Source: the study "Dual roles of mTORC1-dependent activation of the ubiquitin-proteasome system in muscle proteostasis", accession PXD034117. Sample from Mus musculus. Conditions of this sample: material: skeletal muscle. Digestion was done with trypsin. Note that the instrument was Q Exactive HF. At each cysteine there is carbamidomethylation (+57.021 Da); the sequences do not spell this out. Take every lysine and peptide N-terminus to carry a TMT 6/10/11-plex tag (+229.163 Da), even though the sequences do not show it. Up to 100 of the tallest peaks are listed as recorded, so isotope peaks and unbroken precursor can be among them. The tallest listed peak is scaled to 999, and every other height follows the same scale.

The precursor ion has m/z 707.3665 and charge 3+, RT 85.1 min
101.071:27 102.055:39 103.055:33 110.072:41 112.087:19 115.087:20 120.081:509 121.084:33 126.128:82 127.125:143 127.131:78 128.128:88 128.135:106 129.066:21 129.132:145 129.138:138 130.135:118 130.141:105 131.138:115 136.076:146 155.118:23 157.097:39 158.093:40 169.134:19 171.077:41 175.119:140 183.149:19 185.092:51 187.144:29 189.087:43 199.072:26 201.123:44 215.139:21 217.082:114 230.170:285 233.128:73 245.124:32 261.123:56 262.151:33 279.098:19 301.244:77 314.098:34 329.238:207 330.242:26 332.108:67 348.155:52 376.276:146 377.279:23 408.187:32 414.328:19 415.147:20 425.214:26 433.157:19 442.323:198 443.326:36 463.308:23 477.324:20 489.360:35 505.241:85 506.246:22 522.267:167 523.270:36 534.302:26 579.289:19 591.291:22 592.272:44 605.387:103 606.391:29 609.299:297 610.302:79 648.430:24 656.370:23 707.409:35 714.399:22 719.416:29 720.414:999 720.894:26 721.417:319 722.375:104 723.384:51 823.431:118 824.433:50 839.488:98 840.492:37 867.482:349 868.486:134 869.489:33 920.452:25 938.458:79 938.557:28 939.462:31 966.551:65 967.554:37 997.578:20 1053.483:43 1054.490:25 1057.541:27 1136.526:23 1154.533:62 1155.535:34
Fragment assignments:
- y1 +R, 175.119
- y2 +S, 262.151
- y3 +Y, 425.214
- y4 +P, 522.267
- y5 +S, 609.299
- y7 +TI, 823.431
- y8 +D, 938.458
- y9 +D, 1053.483
- y10 +T, 1154.533
- b1 +V, 329.238
- b2 +L, 442.323
- b3 +Y, 605.387
- b4 +D, 720.414
- b5 +F, 867.482
- b6 +V, 966.551
- y1-NH3, 158.093
- y2-NH3, 245.124
- y3-NH3, 408.187
- y4-NH3, 505.241
- y5-H2O, 591.291
- y5-NH3, 592.272
- y8-H2O, 920.452
- y10-H2O, 1136.526
- a1, 301.244
- a2, 414.328
- a5, 839.488
- a6, 938.557
- int. SP-CO, 157.097
- int. SP, 185.092
- int. TI-CO, 187.144
- int. TD-CO, 189.087
- int. TD-H2O, 199.072
- int. VT, 201.123
- int. TI, 215.139
- int. TD, 217.082
- int. PY-CO, 233.128
- int. PY, 261.123
- int. YD, 279.098
- int. TDD-H2O, 314.098
- int. TDD, 332.108
- int. SPY, 348.155
- int. TDDT, 433.157
- immonium R-NH3, 112.087
- immonium F, 120.081
- immonium Y, 136.076
- tag ion, 230.170
- reporter, 126.128
- reporter, 127.125
- reporter, 127.131
- reporter, 128.128
- reporter, 128.135
- reporter, 129.132
- reporter, 129.138
- reporter, 130.135
- reporter, 130.141
- reporter, 131.138
- immonium F iso1, 121.084
- b1 iso1, 330.242
- b2 iso1, 443.326
- y4-NH3 iso1, 506.246
- y4 iso1, 523.270
- b3 iso1, 606.391
- y5 iso1, 610.302
- b4 iso1, 721.417
- y7 iso1, 824.433
- a5 iso1, 840.492
- b5 iso1, 868.486
- b5 iso2, 869.489
- y8 iso1, 939.462
- b6 iso1, 967.554
- y9 iso1, 1054.490
- y10 iso1, 1155.535
ID: VLYDFVTDDTISPYSR
Confidence: 99%
Competing matches: nothing close
Modifications: only the fixed ones
Molecular formula: C94[13C]4H147N20[15N]O31
Error: +4.7 ppm
Explained intensity: 88%
Backbone bonds with an ion: 14 of 15
Protein match: Sphingolipid delta(4)-desaturase DES1 (Degs1, O09005)
Residues: 296-311
Protein's organism: Mus musculus
Precursor neutral mass: 2119.078 Da
Residues whose order the peaks leave open: T10-I11